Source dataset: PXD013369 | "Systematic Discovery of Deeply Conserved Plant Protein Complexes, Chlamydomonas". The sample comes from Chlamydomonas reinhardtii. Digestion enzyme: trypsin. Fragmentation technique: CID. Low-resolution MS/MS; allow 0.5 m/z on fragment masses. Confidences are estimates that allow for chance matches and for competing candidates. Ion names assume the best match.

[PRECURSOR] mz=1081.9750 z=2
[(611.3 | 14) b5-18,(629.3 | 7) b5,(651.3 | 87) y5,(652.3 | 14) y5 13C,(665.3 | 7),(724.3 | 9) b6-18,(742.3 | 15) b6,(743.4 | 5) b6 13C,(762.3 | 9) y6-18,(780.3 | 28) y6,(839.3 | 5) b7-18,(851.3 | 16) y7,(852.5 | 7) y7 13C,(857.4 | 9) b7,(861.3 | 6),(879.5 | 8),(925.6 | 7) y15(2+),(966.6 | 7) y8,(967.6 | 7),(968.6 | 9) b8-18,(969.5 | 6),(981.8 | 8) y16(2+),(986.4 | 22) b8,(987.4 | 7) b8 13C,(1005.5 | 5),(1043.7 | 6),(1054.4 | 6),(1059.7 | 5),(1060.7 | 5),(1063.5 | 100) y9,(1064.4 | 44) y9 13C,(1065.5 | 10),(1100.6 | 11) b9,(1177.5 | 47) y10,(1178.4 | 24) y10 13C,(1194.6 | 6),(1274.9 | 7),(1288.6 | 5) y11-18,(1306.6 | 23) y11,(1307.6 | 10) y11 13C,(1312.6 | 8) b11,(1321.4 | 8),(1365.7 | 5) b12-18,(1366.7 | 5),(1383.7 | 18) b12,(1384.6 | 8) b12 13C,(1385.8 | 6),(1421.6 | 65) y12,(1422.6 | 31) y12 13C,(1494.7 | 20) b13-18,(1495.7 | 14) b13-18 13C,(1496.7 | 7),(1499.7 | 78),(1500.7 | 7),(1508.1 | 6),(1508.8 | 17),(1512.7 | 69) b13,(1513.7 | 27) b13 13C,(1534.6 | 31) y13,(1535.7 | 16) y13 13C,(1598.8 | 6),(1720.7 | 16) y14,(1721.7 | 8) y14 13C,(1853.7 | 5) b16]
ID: EALEWLDENPDAEPDEYK [secure, 99%]
PTMs: none | Chemical formula: C95H135N21O37 | Calculated monoisotopic mass: 2161.9328 Da | Mass error: +1.2 ppm | Backbone bonds with an ion: 13 of 17 | Source protein: Uncharacterized protein (CHLRE_02g080700v5, A8I7T8) | Residues: 600-617 | Protein's organism: Chlamydomonas reinhardtii